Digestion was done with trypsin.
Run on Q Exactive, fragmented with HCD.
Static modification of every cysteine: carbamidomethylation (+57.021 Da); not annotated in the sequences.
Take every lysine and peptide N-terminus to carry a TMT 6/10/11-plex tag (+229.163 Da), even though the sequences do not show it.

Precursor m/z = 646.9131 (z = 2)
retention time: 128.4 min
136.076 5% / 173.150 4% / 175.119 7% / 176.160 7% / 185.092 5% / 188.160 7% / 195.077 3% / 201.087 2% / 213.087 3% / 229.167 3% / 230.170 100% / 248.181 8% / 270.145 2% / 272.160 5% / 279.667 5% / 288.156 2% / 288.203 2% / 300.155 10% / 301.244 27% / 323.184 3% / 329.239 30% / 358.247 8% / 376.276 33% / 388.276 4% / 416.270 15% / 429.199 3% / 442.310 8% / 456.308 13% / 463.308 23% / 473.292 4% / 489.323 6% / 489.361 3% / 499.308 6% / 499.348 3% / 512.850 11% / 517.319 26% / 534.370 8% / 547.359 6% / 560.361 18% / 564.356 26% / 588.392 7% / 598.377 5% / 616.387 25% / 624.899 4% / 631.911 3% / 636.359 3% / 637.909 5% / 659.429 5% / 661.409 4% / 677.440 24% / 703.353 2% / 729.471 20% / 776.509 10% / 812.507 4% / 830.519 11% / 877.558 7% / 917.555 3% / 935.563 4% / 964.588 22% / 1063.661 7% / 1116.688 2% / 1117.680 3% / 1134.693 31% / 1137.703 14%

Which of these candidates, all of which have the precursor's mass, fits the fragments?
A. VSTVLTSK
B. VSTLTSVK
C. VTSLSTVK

VSTVLTSK (A). b and y ions that find a matching peak: 14 for A, 8 for B and 6 for C.

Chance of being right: 99%
Labelled peaks:
cleaved tag 230.170
internal STV-18 270.145
internal STV 288.156
a1 301.244
b1 329.239
y1 376.276
a2 388.276
b2 416.270
y2 463.308
a3 489.323
b3-18 499.308
b3 517.319
y3 564.356
a4 588.392
b4-18 598.377
b4 616.387
p-18(2+) 637.909
y4-18 659.429
y4 677.440
b5 729.471
y5 776.509
b6-18 812.507
b6 830.519
y6 877.558
b7 917.555
y7 964.588